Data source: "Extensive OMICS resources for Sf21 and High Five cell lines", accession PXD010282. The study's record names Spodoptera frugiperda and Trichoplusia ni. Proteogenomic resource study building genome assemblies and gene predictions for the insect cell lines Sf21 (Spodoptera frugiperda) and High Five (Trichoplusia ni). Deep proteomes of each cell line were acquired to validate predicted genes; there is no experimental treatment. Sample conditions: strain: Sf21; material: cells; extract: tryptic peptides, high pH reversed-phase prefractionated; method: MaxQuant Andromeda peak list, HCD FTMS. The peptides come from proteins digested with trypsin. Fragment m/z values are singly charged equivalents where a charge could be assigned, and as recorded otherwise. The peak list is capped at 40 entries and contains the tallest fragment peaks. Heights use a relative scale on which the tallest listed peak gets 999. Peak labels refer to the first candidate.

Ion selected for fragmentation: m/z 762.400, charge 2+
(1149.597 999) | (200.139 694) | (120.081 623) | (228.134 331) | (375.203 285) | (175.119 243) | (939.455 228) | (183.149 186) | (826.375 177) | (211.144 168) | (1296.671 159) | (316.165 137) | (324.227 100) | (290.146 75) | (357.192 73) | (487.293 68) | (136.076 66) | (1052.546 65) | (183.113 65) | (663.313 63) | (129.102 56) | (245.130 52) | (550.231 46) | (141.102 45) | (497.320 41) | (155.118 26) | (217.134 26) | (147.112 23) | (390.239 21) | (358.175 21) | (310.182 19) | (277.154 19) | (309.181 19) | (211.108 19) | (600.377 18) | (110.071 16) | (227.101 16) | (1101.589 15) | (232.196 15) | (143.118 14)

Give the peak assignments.
120.081 -> immonium F; 136.076 -> immonium Y; 175.119 -> y1; 183.149 -> PI-CO internal; 200.139 -> a2; 211.108 -> b2-NH3; 211.144 -> PI internal; 217.134 -> FP-CO internal; 228.134 -> b2; 245.130 -> FP internal; 277.154 -> LY internal; 290.146 -> y2; 324.227 -> PIL internal; 357.192 -> b3-H2O; 358.175 -> b3-NH3; 375.203 -> b3; 390.239 -> ILY internal; 487.293 -> PILY internal; 550.231 -> y4; 600.377 -> PILYL internal; 663.313 -> y5; 826.375 -> y6; 939.455 -> y7; 1052.546 -> y8; 1149.597 -> y9; 1296.671 -> y10

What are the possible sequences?
NLFPILYLMEDR (0.99)

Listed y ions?
y1, y2, y4, y5, y6, y7, y8, y9 and y10.